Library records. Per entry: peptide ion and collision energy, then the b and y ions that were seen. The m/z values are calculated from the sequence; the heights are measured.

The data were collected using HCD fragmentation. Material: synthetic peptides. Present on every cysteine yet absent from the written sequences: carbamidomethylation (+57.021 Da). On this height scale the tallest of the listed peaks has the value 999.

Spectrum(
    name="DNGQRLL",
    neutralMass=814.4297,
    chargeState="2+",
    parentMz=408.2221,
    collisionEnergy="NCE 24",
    moz=np.array([132.102, 230.077, 245.186, 287.099, 293.687, 342.675, 350.709, 401.287, 529.346, 571.258, 586.367, 684.342, 700.410]),
    I=np.array([320, 310, 70, 80, 30, 30, 90, 280, 170, 60, 999, 90, 10]),
    ion=["y1", "b2", "y2", "b3", "y5^2", "b6^2", "y6^2", "y3", "y4", "b5", "y5", "b6", "y6"]
)

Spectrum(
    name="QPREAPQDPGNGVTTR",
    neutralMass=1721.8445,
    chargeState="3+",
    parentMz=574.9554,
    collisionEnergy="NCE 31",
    moz=np.array([175.119, 226.119, 340.180, 377.214, 401.214, 461.723, 476.283, 511.262, 533.304, 582.299, 647.347, 704.369, 801.421, 807.411, 916.448, 922.438]),
    I=np.array([90, 154, 128, 166, 666, 26, 38, 26, 333, 192, 192, 295, 999, 205, 102, 807]),
    ion=["y1", "b2", "b6^2", "y3", "y8^2", "b8^2", "y4", "b4", "y5", "b5", "y6", "y7", "y8", "b7", "y9", "b8"]
)

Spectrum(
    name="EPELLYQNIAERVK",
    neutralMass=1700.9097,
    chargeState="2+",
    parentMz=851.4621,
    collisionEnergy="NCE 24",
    moz=np.array([147.113, 227.103, 246.181, 356.145, 402.282, 469.229, 531.325, 560.809, 582.313, 602.362, 617.351, 673.893, 715.446, 728.875, 738.414, 745.377, 778.409, 786.941, 829.489, 873.435, 957.548, 987.478, 1100.562, 1120.611, 1171.599, 1233.695, 1300.642, 1346.779, 1555.812]),
    I=np.array([80, 20, 80, 80, 190, 180, 120, 60, 290, 320, 110, 250, 110, 110, 270, 110, 220, 999, 340, 80, 400, 20, 90, 769, 20, 300, 20, 70, 30]),
    ion=["y1", "b2", "y2", "b3", "y3", "b4", "y4", "y9^2", "b5", "y5", "y10^2", "y11^2", "y6", "b12^2", "y12^2", "b6", "b13^2", "y13^2", "y7", "b7", "y8", "b8", "b9", "y9", "b10", "y10", "b11", "y11", "b13"]
)

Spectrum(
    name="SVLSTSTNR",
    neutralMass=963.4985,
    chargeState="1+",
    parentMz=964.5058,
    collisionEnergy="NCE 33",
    moz=np.array([175.119, 187.108, 289.162, 300.192, 387.224, 390.210, 477.242, 578.289, 665.321]),
    I=np.array([999, 410, 140, 450, 170, 270, 240, 180, 170]),
    ion=["y1", "b2", "y2", "b3", "b4", "y3", "y4", "y5", "y6"]
)

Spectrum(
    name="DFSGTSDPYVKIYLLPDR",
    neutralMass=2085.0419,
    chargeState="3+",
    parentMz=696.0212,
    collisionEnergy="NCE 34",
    moz=np.array([175.119, 263.103, 350.135, 387.199, 500.283, 509.308, 558.842, 613.367, 640.374, 688.900, 746.414, 776.430, 789.930, 840.454, 868.965, 889.514, 912.481, 1017.609, 1116.678, 1279.741, 1376.794]),
    I=np.array([566, 599, 133, 599, 400, 67, 33, 466, 67, 999, 67, 966, 166, 100, 333, 833, 533, 766, 300, 100, 333]),
    ion=["y1", "b2", "b3", "y3", "y4", "y8^2", "y9^2", "y5", "y10^2", "y11^2", "y12^2", "y6", "y13^2", "y14^2", "y15^2", "y7", "y16^2", "y8", "y9", "y10", "y11"]
)